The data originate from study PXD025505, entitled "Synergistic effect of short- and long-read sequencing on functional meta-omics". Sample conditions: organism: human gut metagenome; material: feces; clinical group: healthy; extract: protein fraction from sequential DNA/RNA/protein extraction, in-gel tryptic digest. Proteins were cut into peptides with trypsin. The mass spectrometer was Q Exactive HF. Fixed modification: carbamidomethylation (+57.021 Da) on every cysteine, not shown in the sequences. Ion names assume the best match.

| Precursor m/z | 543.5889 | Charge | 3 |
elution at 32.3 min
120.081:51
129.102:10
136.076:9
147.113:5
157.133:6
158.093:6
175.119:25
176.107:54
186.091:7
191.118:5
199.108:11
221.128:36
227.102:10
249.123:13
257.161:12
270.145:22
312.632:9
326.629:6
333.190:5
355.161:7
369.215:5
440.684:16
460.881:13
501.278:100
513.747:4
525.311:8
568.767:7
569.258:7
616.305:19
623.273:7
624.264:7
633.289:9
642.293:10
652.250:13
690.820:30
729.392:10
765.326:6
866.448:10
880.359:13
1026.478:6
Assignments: 175.12 is y1, 333.19 is y3, 501.28 is y5, 616.31 is y6, 729.39 is y7, 866.45 is y8, 1026.48 is y9, 513.75 is y9^2, 642.29 is y11^2, 690.82 is y12^2, 460.88 is y12^3, 249.12 is b2, 158.09 is y1-NH3, 568.77 is y10-H2O^2, 569.26 is y10-NH3^2, 633.29 is y11-H2O^2, 221.13 is a2, 199.11 is internal TP, 227.10 is internal PE, 270.15 is internal PAT, 355.16 is internal PEQ, 652.25 is internal PEQCH, 120.08 is immonium F
Matches:
#1 FTPEQCHIDPATGR: confident
Molecular formula: C69H105N21O23S | Monoisotopic mass: 1627.7413 Da | Error: +2.2 ppm | Matched intensity: 70% | Bonds covered: 9 of 13 | Measured neutral mass: 1627.745 Da | Stretches of unproven order: F1-T2, E4-Q5, P10-A11, T12-G13